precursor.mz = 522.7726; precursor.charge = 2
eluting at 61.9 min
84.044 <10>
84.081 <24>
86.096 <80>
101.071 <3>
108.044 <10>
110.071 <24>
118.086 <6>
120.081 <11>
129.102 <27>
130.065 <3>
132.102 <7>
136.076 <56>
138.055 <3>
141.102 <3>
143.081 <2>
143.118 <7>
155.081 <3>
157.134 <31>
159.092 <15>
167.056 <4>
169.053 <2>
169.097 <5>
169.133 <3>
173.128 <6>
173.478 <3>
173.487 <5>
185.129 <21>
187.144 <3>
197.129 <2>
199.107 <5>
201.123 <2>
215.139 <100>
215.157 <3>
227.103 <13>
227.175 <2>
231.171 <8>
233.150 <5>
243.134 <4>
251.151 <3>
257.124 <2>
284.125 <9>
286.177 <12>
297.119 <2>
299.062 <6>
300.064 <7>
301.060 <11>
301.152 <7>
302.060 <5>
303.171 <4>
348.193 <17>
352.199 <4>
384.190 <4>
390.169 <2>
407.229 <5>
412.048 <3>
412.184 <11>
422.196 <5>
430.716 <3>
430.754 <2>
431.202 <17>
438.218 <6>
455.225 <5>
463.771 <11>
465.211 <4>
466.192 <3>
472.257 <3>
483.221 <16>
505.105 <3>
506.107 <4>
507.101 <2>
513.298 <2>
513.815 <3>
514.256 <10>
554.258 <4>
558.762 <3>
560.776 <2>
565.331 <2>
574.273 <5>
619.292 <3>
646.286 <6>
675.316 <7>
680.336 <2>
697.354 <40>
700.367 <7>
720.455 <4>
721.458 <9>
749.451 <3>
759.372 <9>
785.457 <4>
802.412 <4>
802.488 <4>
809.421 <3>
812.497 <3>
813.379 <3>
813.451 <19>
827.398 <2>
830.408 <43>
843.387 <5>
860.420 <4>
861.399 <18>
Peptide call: ALYPEGQAPV
Confidence: very high, 98%
Next best: n/a
Mods: none
Chemical formula: C48H73N11O15
Precursor error: +1.8 ppm
Cleavages seen: 5 of 9
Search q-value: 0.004
From protein: Transgelin-2 (TAGLN2, P37802)
Position in protein: 68-77
Species: Homo sapiens
Observed mass: 1043.531 Da
Peak assignments: 118.086 y1; 215.139 y2; 286.177 y3; 697.354 y7; 860.420 y8; 185.129 b2; 348.193 b3; 759.372 b7; 830.408 b8; 197.129 y2-H2O; 843.387 y8-NH3; 813.379 b8-NH3; 157.134 a2; 802.412 a8; 514.256 prec-NH3^2+; 141.102 int(AP-CO); 169.097 int(AP); 199.107 int(PE-CO); 227.103 int(PE); 257.124 int(GQA); 284.125 int(PEG); 390.169 int(YPE); 412.184 int(PEGQ); 483.221 int(PEGQA); 84.044 imm. E-H2O; 86.096 imm. L/I; 101.071 imm. Q; 136.076 imm. Y

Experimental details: The sample comes from Homo sapiens. Conditions of this sample: run type: fraction series; strain: SK-N-MC expressing HLA-A*02:01; material: cells; health: Ewing sarcoma; treatment: interferon gamma; dose: 100 IU/mL; time: 24 h; extract: HLA class I peptides (bb7.2 immunoprecipitation); fraction: 5. Keep in mind that nobody digested this sample with a protease before measuring it. Spectra were recorded on Orbitrap Fusion using HCD fragmentation.